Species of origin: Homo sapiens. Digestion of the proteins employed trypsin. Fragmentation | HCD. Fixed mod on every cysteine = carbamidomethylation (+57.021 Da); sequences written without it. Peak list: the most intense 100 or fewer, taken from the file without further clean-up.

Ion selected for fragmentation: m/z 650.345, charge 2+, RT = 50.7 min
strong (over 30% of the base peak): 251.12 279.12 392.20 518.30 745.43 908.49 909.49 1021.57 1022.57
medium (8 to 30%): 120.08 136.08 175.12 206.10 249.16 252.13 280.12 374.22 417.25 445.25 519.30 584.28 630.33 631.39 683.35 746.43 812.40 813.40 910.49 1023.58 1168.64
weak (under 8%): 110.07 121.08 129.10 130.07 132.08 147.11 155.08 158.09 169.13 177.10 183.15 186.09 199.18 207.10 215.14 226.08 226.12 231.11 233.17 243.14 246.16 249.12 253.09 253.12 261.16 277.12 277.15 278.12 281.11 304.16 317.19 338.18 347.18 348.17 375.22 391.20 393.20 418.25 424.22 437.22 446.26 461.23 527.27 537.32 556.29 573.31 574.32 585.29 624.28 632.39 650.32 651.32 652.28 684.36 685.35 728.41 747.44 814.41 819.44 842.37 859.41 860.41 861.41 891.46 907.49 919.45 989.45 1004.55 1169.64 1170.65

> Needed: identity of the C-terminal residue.
R (arginine).

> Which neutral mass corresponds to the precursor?
M = (m/z − 1.00728) × 2 = 1298.675 Da.

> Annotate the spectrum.
251.12 a2, 279.12 b2, 908.49 y7, 1021.57 y8, 745.43 y6, 518.30 y4, 909.49 y7 iso1, 1022.57 y8 iso1, 392.20 b3, 120.08 imm. F, 746.43 y6 iso1, 175.12 y1, 252.13 a2 iso1, 417.25 y3, 280.12 b2 iso1, 136.08 imm. Y, 1023.58 y8 iso2, 249.16 internal LY-CO, 910.49 y7 iso2, 519.30 y4 iso1, 1168.64 y9, 393.20 b3 iso1, 304.16 y2, 233.17 internal FL-CO, 1169.64 y9 iso1, 652.28 b5-NH3, 261.16 internal FL, 277.15 internal LY, 215.14 internal LT, 391.20 internal LYN, 747.44 y6 iso2, 891.46 y7-NH3, 121.08 imm. F iso1, 424.22 internal FLY, 243.14 internal LQ[+0.9840], 1170.65 y9 iso2, 158.09 y1-NH3, 1004.55 y8-NH3, 418.25 y3 iso1

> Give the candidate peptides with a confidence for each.
MFLYNLTLQ[+0.9840]R
Certainty: 0.99
Competing matches: nothing close

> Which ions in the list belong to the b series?
b2 and b3.

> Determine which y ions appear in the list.
y1, y2, y3, y4, y6, y7, y8 and y9.

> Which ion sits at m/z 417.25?
At m/z 417.25: y3, corresponding to the last 3 residues (LQR), charge 1+.